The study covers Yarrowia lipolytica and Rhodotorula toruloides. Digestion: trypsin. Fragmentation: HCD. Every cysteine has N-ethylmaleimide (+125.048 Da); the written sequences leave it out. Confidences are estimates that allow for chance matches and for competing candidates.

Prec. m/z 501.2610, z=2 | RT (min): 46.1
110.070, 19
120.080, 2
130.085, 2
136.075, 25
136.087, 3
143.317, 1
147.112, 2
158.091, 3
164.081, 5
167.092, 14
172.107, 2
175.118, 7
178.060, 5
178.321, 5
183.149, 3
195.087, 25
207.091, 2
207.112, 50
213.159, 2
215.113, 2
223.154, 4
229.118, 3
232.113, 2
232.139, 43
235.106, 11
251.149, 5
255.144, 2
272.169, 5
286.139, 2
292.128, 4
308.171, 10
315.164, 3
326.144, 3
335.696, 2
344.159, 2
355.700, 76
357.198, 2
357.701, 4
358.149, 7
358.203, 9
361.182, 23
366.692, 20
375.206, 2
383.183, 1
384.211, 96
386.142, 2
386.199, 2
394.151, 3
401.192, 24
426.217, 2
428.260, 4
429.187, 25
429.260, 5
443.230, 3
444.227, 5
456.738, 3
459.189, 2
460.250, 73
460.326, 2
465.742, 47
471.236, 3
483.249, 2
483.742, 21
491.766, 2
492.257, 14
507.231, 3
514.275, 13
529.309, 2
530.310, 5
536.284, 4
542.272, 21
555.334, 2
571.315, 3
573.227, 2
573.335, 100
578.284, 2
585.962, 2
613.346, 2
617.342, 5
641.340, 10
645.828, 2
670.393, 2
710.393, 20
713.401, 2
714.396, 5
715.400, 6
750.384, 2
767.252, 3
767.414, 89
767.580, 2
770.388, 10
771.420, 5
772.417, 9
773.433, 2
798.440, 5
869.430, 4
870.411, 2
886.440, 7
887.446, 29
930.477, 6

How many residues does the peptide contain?
The peptide has 9 residues.

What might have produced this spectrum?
{"AYGHLVEGR": "secure"}

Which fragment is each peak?
175.118,y1 +R
232.139,y2 +G
361.182,y3 +E
460.250,y4 +V
573.335,y5 +L
710.393,y6 +H
355.700,y6 2+
767.414,y7 +G
384.211,y7 2+
930.477,y8 +Y
465.742,y8 2+
235.106,b2 +AY
292.128,b3 +G
429.187,b4 +H
542.272,b5 +L
641.340,b6 +V
770.388,b7 +E
158.091,y1-NH3
215.113,y2-NH3
344.159,y3-NH3
750.384,y7-NH3
375.206,y7-H2O 2+
456.738,y8-H2O 2+
207.112,a2
401.192,a4
514.275,a5
613.346,a6
492.257,p-H2O 2+
167.092,int(GH-CO)
195.087,int(GH)
213.159,int(LV)
223.154,int(HL-CO)
229.118,int(VE)
251.149,int(HL)
286.139,int(VEG)
308.171,int(GHL)
358.149,int(YGH)
471.236,int(YGHL)
110.070,immonium H
136.075,immonium Y

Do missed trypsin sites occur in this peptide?
None.

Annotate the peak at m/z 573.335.
It is y5 at m/z 573.335: the last 5 residues (LVEGR), charge 1+.

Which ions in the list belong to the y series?
y1, y2, y3, y4, y5, y6, y7 and y8.